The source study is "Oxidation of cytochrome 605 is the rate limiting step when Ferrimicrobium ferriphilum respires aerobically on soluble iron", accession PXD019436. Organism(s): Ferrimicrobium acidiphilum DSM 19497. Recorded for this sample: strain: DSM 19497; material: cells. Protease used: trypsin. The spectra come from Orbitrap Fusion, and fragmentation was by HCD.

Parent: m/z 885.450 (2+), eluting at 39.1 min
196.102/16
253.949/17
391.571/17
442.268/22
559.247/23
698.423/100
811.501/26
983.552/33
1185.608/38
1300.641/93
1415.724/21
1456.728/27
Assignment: ELAGVDSDGDIPAELLR, probable, 90%
Mods: none
Matched intensity: 73%
Backbone bonds with an ion: 6 of 16
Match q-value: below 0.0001
Source protein: Pyruvate, phosphate dikinase (ppdK, A0A0D8FS54)
Protein positions: 163-179
Species: Ferrimicrobium acidiphilum
Order not shown by the fragments: E1-A3, G4-V5, S7-D8, G9-D10, P12-R17
Explained peaks: y6 = 698.42; y12 = 1300.64; y11 = 1185.61; y9 = 983.55; y14 = 1456.73; y7 = 811.50